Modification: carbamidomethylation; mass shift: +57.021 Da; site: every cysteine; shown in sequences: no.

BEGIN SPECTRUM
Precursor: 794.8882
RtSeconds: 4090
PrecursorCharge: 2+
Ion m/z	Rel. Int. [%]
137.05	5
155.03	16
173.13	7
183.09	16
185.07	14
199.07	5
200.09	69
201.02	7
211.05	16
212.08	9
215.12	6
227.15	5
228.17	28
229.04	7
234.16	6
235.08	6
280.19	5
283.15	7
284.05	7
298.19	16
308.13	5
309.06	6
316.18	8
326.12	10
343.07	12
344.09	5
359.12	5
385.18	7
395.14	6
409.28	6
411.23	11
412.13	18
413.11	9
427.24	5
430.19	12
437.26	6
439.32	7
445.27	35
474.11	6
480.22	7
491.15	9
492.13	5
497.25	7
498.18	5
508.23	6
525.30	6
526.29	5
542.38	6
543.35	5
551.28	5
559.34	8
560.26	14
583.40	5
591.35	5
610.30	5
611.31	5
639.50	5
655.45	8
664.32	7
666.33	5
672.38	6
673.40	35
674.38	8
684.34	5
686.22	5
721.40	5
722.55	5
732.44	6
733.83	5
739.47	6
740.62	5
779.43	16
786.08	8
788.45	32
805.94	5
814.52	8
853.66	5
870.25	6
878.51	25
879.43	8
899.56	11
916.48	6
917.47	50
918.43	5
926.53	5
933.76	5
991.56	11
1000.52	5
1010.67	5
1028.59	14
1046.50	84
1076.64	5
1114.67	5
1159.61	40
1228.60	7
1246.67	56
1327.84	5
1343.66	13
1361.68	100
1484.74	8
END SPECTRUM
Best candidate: NLDSLEEDLDFLR[Label:13C(6)15N(4)]
Probability correct: 99%
Not ruled out: none
Modifications: a heavy SILAC label on R13
Elemental formula: C62[13C]6H107N13[15N]4O26
Calculated monoisotopic mass: 1587.7656 Da
Intensity explained: 60%
Bond coverage: 11 of 12
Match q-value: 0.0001
Source protein: Prefoldin subunit 3 (VBP1, P61758)
Species: Homo sapiens
Residues whose order the peaks leave open: N1-L2
Peaks accounted for:
y1: 185.07
y2: 298.19
y3: 445.27
y4: 560.26
y5: 673.40
y6: 788.45
y7: 917.47
y8: 1046.50
y9: 1159.61
y10: 1246.67
y11: 1361.68
b2: 228.17
b3: 343.07
b4: 430.19
b6: 672.38
b8: 916.48
y2-H2O: 280.19
y3-H2O: 427.24
y4-H2O: 542.38
y8-H2O: 1028.59
y10-H2O: 1228.60
y11-H2O: 1343.66
b2-NH3: 211.05
b3-NH3: 326.12
b4-H2O: 412.13
b5-H2O: 525.30
a2: 200.09
y5 iso1: 674.38
y7 iso1: 918.43

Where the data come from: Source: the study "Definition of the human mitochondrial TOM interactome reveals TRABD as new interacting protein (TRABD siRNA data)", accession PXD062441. The specimen is from Homo sapiens. The sample: strain: HEK293 Flp-In T-REx; material: whole cell lysate; medium: SILAC DMEM high glucose with 10% dialyzed FBS; time: 72 h after siRNA transfection; silac mix: TRABD siRNA versus non-targeting siRNA. Proteins were cut into peptides with trypsin. Spectra from Orbitrap Ascend, fragmentation method HCD. Fragment m/z values are accurate only to about 0.5.